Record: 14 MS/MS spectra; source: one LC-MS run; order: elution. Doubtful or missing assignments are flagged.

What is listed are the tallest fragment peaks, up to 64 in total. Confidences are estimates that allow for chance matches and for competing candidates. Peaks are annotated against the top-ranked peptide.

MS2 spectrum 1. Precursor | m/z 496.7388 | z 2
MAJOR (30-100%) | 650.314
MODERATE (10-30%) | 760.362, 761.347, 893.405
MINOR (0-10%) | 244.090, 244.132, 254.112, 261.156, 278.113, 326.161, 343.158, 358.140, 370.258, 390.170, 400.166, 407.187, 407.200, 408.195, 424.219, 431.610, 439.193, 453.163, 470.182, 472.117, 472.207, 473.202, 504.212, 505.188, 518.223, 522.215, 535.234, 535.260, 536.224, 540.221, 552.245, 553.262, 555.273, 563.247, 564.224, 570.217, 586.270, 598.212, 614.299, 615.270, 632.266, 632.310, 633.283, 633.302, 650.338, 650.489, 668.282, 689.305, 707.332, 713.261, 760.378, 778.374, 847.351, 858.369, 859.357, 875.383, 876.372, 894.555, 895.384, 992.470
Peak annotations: 650.314 y5, 893.405 y7, 761.347 y6-NH3, 760.362 y6-H2O, 778.374 y6, 261.156 y2, 424.219 y3, 633.283 y5-NH3, 876.372 y7-NH3, 553.262 y4, 992.470 prec, 504.212 int(PEYN), 518.223 int(QPEY), 244.132 y2-NH3, 343.158 b3, 278.113 int(YN), 632.310 y5-H2O, 875.383 y7-H2O
Best candidate: VDQPEYNK (confidence 0.99)

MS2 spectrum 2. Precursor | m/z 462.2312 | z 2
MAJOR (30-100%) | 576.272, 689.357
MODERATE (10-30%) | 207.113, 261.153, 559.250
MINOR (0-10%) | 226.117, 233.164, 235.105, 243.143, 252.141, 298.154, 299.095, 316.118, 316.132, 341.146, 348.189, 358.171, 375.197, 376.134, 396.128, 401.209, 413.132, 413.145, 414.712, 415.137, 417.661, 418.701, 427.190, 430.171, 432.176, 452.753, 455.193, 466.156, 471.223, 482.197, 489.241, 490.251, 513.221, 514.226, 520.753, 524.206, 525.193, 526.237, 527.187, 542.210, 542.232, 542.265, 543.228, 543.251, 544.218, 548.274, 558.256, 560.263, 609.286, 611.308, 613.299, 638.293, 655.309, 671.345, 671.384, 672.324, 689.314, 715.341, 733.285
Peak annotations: 576.272 y5, 689.357 y6, 559.250 y5-NH3, 261.153 y2, 207.113 a2, 489.241 y4, 375.197 y3, 671.345 y6-H2O, 348.189 b3, 672.324 y6-NH3, 558.256 y5-H2O, 358.171 y3-NH3, 235.105 b2, 243.143 y2-H2O
Best candidate: SFISNNNK (confidence 0.99)

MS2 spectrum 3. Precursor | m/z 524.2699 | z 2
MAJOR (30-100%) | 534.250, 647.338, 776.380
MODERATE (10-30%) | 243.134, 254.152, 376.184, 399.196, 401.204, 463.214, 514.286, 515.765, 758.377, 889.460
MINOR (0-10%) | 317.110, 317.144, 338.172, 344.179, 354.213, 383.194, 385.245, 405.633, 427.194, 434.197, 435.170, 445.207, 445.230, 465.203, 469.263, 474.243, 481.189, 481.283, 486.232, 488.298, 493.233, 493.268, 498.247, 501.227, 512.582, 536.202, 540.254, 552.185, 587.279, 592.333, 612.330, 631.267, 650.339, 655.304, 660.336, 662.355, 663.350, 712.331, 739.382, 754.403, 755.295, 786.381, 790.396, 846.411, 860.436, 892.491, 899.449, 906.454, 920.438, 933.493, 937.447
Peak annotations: 776.380 y8, 534.250 y6, 647.338 y7, 401.204 b4, 254.152 b3-H2O, 758.377 y8-H2O, 463.214 y5, 889.460 y9, 243.134 int(IE), 514.286 b5, 515.765 prec-NH3++, 376.184 y4, 445.230 y9++, 383.194 b4-H2O, 317.110 int(SGGD), 344.179 int(TIE), 445.207 y5-H2O
Best candidate: GTIELASGGDK (confidence 0.99)

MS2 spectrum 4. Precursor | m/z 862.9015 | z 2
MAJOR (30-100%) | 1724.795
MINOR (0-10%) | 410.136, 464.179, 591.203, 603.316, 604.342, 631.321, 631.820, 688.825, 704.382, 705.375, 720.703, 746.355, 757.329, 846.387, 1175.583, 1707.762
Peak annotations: 1724.795 prec, 631.820 y11++ isotope, 631.321 y11++, 464.179 b4, 704.382 y5, 688.825 y12++, 591.203 b6-NH3
Best candidate: AYNN[Deamidated]SGGENITWNRK (confidence 0.30); else AYNNSGGEN[Deamidated]ITWNRK (confidence 0.10); else AYNNSGGENITWN[Deamidated]RK (confidence 0.10); else something unlisted (confidence 0.50)
The site of the modification is ambiguous.

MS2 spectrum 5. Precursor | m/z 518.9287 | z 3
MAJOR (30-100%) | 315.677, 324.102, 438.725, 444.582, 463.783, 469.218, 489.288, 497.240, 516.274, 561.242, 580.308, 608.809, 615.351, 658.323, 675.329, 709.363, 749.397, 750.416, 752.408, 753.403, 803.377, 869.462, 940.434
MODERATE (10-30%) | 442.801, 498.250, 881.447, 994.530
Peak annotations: 516.274 y5, 940.434 b7, 561.242 b4, 615.351 y6, 803.377 b6, 752.408 y7, 881.447 y8, 994.530 y9
Best candidate: M[Oxidation]YHLLEHVGTKPN (confidence 0.90)

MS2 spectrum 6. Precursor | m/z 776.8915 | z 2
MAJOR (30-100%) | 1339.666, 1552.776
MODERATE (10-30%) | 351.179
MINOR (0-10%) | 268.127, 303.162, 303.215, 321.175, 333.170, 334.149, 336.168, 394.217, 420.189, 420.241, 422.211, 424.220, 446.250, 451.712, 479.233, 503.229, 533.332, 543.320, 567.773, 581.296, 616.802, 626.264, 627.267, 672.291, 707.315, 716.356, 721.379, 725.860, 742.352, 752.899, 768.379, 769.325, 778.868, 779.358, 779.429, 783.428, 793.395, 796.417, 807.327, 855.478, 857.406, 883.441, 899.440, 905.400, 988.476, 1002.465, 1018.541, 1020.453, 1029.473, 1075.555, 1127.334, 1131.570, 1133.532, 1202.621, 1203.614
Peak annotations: 1552.776 prec, 1339.666 y13, 351.179 b3, 768.379 prec-NH3++, 1133.532 b11, 1131.570 y11, 479.233 b5, 420.241 y4, 321.175 y3, 422.211 b4, 334.149 b3-NH3, 533.332 y5, 783.428 y7, 394.217 a4, 1020.453 b10, 616.802 b12++, 303.162 y3-H2O, 1202.621 y12, 420.189 b9-H2O++, 333.170 b3-H2O, 857.406 b9
Best candidate: NVHAGGYASYLVSSK (confidence 0.99)

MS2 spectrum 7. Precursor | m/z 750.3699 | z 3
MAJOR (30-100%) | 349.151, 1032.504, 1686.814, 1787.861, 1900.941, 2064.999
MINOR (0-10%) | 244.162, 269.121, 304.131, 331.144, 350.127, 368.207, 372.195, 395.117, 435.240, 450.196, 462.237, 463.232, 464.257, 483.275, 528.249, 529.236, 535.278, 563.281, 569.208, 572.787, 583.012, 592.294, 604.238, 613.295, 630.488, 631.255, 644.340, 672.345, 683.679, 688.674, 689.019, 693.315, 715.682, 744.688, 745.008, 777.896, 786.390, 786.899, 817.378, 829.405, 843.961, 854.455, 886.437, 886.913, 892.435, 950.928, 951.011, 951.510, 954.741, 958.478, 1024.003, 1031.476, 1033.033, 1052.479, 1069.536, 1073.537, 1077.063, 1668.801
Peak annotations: 1787.861 y16, 1900.941 y17, 349.151 b3, 1686.814 y15, 1032.504 y18++, 462.237 b4, 1668.801 y15-H2O, 464.257 y4-H2O, 688.674 y18+++, 777.896 y14-NH3++, 744.688 prec-NH3+++, 1024.003 y18-NH3++, 244.162 y2, 786.390 y14++, 563.281 b5, 331.144 b3-H2O
Best candidate: NAYITN[Deamidated]GNFSVVDENKHTPK (confidence 0.70); else NAYITNGN[Deamidated]FSVVDENKHTPK (confidence 0.05); else something unlisted (confidence 0.25)
The site of the modification is ambiguous.

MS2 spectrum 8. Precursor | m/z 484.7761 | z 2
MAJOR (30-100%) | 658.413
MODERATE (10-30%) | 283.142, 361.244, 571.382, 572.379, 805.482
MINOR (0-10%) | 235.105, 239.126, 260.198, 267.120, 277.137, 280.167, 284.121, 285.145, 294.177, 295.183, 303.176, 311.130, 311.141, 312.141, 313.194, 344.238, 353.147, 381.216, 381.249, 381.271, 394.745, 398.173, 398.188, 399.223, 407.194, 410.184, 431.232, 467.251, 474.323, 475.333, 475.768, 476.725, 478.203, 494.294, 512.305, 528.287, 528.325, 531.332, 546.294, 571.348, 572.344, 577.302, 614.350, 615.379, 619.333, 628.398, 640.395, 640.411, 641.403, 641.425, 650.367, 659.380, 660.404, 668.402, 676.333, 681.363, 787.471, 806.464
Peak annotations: 658.413 y6, 805.482 y7, 283.142 a2, 571.382 y5, 361.244 y3, 399.223 int(SPIT), 787.471 y7-H2O, 640.395 y6-H2O, 474.323 y4, 475.768 prec-H2O++, 398.173 b3, 311.141 b2, 260.198 y2
Best candidate: YFSPITLK (confidence 0.99)

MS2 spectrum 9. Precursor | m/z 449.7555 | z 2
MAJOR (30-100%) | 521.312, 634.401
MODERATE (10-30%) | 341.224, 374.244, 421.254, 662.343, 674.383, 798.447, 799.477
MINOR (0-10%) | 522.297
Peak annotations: 521.312 y5, 634.401 y6, 374.244 y4
Best candidate: TYIFGLGK (confidence 0.85); else something unlisted (confidence 0.15)

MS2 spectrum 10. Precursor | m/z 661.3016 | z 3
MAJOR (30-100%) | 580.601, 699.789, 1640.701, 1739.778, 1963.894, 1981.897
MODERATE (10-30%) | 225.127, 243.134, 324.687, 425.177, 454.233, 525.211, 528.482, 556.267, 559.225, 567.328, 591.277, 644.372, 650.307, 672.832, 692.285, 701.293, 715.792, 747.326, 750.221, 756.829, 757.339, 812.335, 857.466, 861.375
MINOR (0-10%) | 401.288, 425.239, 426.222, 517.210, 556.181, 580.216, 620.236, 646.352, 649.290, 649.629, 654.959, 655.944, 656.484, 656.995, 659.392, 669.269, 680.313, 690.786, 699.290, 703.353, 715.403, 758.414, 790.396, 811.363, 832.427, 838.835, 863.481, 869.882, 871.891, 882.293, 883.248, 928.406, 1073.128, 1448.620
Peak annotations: no ion series assigned
Best candidate: not identified

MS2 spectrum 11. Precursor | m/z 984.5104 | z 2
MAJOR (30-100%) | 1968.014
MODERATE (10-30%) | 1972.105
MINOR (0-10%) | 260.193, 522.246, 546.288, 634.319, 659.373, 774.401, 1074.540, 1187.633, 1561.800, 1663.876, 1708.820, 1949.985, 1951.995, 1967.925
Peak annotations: 1968.014 prec, 1074.540 y10, 634.319 b6, 659.373 y6, 1708.820 b16, 1187.633 y11, 774.401 y7, 260.193 y2, 546.288 y5
Best candidate: TGFTNLFLGKDDLGNDIK (confidence 0.90)

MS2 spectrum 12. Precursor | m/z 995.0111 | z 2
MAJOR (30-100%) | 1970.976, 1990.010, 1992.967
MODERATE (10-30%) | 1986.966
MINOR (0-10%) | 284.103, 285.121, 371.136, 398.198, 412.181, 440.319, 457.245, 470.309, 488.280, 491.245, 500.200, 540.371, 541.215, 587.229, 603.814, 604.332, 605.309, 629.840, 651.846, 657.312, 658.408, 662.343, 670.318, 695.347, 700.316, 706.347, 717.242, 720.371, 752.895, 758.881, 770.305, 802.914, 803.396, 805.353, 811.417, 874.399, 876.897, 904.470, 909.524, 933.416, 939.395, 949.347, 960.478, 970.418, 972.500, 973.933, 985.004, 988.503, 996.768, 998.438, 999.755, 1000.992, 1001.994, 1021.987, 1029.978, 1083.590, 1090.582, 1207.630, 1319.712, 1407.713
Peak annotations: 1090.582 y9, 604.332 y5, 491.245 y4
Best candidate: LENINDQAMIEILESQK picked at isotope +1 (confidence 0.40); else LEN[Deamidated]INDQAMIEILESQK (confidence 0.10); else LENIN[Deamidated]DQAMIEILESQK (confidence 0.10); else something unlisted (confidence 0.40)
Either deamidation, or the instrument picked a heavier isotope.

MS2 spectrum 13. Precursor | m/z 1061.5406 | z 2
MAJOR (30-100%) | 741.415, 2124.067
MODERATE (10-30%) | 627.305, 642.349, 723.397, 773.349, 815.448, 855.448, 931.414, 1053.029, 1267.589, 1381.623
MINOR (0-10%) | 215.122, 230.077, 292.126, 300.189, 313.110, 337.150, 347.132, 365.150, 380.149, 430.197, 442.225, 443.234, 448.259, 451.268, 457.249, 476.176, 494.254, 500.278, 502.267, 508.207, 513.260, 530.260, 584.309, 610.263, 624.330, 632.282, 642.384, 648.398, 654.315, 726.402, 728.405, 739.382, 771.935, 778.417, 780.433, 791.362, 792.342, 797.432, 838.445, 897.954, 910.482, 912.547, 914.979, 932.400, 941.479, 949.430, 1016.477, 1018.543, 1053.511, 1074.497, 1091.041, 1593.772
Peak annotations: no ion series assigned
Best candidate: not identified

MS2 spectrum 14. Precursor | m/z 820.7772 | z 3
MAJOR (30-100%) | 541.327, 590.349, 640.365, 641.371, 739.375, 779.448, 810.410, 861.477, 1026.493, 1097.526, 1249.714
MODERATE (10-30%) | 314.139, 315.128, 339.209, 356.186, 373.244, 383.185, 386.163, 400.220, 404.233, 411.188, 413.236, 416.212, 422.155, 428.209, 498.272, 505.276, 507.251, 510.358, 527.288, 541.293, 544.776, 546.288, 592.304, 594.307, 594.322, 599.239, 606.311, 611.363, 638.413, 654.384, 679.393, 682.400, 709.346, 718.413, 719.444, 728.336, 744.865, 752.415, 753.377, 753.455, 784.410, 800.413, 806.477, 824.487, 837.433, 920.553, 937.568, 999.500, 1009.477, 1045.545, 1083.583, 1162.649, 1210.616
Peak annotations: 1026.493 y10, 1097.526 y11, 810.410 y8, 739.375 y7, 640.365 b6, 753.455 b7, 592.304 y6, 505.276 y5, 1210.616 y12, 541.293 b5, 428.209 b4, 404.233 y4, 411.188 b4-NH3, 1162.649 b11-NH3, 1009.477 y10-NH3, 315.128 b3, 400.220 a4, 806.477 b8-H2O, 920.553 b9-NH3, 937.568 b9, 753.377 y15-H2O++, 824.487 b8
Best candidate: NAQ[Deamidated]LLVLAINQALASEAFSTAGTR (confidence 0.50); else N[Deamidated]AQLLVLAINQALASEAFSTAGTR (confidence 0.45)
The site of the modification is ambiguous.

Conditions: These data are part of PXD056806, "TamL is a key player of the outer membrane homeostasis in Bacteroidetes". Sample species: Flavobacterium johnsoniae. Experimental condition: medium: CYE medium. Enzyme used for proteolysis: trypsin. The instrument used was timsTOF Pro.